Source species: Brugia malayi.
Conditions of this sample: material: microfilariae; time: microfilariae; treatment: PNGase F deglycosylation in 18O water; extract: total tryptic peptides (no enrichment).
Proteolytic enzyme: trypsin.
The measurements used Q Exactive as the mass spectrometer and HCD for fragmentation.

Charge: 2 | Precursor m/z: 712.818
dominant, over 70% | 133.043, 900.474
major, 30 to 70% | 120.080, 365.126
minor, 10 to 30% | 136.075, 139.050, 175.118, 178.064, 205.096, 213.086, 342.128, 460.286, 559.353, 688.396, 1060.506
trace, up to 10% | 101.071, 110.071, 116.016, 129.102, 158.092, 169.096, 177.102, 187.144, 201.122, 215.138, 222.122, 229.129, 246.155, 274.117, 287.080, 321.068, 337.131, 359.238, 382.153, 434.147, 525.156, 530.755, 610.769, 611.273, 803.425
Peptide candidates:
1. FGC[Carbamidomethyl]C[Carbamidomethyl]PDEVTLAR (0.99)
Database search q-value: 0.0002; From protein: Papilin (Bma-mig-6, A0A4E9FM26); Residues: 877-888; Precursor neutral mass: 1423.621 Da
Annotation:
y1 175.118
y2 246.155
y3 359.238
y4 460.286
y5 559.353
y6 688.396
y7 803.425
y8 900.474
y9 1060.506
y9++ 530.755
y10++ 610.769
b2 205.096
b3 365.126
b4 525.156
y1-NH3 158.092
y2-NH3 229.129
a2 177.102
a3 337.131
int TL-CO 187.144
int VT 201.122
int PD 213.086
int TL 215.138
int C[Carbamidomethyl]C[Carbamidomethyl] 321.068
int PDE 342.128
F immonium 120.080
C(cam) immonium 133.043
y10++ isotope 611.273